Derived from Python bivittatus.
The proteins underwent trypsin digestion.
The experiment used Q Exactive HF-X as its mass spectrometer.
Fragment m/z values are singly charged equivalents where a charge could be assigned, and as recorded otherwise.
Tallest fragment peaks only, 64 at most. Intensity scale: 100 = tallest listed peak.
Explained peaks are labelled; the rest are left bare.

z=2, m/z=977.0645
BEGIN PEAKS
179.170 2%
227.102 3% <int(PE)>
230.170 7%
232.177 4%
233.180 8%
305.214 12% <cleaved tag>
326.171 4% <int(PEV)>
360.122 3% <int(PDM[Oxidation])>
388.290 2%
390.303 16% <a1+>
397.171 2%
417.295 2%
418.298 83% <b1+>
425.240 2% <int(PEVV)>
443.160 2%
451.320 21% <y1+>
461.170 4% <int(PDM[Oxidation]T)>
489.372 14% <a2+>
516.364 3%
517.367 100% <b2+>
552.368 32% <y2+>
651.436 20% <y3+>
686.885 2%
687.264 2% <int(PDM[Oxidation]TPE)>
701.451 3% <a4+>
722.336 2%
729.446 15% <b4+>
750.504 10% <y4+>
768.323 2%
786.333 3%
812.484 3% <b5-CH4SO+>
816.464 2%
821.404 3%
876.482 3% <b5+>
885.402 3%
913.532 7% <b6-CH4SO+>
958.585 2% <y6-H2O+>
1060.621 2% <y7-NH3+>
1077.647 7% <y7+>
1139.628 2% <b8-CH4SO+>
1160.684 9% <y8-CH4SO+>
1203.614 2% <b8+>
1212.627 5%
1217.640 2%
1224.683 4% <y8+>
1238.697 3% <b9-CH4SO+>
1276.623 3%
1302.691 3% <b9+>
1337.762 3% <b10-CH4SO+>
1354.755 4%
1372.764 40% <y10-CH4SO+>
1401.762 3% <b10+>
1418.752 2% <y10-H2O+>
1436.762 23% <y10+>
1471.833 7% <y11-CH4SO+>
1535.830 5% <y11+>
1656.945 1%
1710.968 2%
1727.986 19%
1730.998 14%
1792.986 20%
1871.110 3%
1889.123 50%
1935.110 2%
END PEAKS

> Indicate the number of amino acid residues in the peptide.
A total of 12 residues.

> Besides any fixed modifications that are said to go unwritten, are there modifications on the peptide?
Yes. What should be reported: a TMTpro tag on the N-terminus, oxidation on M5 and a TMTpro tag on K12.

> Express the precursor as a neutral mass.
It comes to 1952.114 Da, via (m/z − 1.00728) × 2.

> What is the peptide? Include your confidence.
[TMTpro]-LVPDM[Oxidation]TPEVVTK[TMTpro] (confident, 99%)

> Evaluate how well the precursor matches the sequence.
Theoretical m/z 977.0647; mass error -0.3 ppm.